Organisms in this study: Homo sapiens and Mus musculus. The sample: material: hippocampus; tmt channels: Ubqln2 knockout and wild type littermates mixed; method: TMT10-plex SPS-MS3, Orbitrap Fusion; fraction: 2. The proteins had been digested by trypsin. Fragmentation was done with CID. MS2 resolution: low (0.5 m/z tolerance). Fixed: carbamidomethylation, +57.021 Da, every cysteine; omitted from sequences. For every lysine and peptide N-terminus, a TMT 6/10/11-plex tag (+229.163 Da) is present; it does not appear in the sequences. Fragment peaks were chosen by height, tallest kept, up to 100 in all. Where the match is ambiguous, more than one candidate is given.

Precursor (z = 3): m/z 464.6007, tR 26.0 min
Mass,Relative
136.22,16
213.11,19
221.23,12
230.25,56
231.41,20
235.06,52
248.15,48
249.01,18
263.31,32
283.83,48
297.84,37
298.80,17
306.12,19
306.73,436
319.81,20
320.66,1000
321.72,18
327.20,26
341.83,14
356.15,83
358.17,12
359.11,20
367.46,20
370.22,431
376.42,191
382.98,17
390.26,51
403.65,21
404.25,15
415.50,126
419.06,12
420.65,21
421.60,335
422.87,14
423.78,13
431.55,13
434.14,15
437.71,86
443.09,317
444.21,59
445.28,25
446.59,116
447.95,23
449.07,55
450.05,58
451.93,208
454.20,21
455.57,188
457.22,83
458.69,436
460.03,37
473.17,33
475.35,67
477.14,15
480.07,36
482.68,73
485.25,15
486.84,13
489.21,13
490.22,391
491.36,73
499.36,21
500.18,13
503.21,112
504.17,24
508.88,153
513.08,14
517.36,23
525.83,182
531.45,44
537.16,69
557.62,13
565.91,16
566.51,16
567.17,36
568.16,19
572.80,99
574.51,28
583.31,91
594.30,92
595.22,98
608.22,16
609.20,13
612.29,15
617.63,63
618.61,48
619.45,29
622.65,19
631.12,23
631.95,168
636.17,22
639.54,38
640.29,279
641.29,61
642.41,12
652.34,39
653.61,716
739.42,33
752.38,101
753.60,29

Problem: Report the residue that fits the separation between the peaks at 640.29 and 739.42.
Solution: The separation is 99.13, consistent with valine (V) at residue mass 99.07.

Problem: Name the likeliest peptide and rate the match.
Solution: CIHVYNK [high, 99%]

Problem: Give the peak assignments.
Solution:
320.66  b3^2+
370.22  b4^2+
376.42  y1 or y4^2+
390.26  b1
451.93  b5^2+
458.69  precursor-H2O^3+
490.22  y2
491.36  y2 13C
503.21  b2
504.17  b2 13C
508.88  b6^2+
640.29  b3
641.29  b3 13C
739.42  b4
752.38  y4

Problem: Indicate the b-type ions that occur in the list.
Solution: b1, b2, b3, b4, b5 and b6.

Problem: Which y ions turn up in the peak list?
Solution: y2 and y4.

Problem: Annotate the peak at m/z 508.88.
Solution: The ion b6^2+ gives the peak at m/z 508.88; it corresponds to the first 6 residues (CIHVYN), charge 2+.